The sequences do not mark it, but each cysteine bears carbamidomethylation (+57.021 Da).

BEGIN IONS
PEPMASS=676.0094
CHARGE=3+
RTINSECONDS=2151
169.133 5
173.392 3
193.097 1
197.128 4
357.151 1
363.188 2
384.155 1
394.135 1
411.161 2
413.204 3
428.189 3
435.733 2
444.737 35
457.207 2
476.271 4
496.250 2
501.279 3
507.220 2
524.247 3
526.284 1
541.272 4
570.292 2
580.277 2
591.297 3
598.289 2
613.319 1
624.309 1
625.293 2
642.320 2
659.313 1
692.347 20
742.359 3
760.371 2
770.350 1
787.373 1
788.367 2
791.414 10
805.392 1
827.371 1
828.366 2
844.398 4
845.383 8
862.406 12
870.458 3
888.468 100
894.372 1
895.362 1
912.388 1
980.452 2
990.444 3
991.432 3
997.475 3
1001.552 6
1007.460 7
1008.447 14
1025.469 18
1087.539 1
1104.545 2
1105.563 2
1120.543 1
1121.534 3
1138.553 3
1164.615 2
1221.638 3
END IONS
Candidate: AGNNAITYGYLPVTDLSQ[+0.9840]K
Confidence: 95%
PTMs: deamidation on Q18
Explained intensity: 86%
Cleavages seen: 13 of 18
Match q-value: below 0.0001
Taxon: Ferrimicrobium acidiphilum
Precursor neutral mass: 2025.006 Da
Residues the ladder does not order: A1-N4, S17-K19
Identified fragments:
363.188 y3 +SQ[+0.9840]K
476.271 y4 +L
591.297 y5 +D
692.347 y6 +T
791.414 y7 +V
888.468 y8 +P
444.737 y8^2
1001.552 y9 +L
501.279 y9^2
1164.615 y10 +Y
1221.638 y11 +G
357.151 b4
428.189 b5 +A
541.272 b6 +I
642.320 b7 +T
862.406 b9 +YG
1025.469 b10 +Y
1138.553 b11 +L
870.458 y8-18
435.733 y8-18^2
411.161 b5-17
524.247 b6-17
624.309 b7-18
625.293 b7-17
787.373 b8-18
844.398 b9-18
845.383 b9-17
1007.460 b10-18
1008.447 b10-17
1120.543 b11-18
1121.534 b11-17
997.475 a10
169.133 int PV-28
197.128 int PV
384.155 int YGY
413.204 int PVTD
526.284 int PVTDL
613.319 int PVTDLS

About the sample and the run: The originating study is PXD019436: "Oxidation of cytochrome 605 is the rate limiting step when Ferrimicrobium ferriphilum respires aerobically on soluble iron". Sample from Ferrimicrobium acidiphilum DSM 19497. Conditions of this sample: run type: fraction series; strain: DSM 19497; material: cells; fraction: basic reverse phase fraction 10. Protein digestion was performed with trypsin. Tandem mass spectra were obtained on Orbitrap Fusion by means of HCD fragmentation.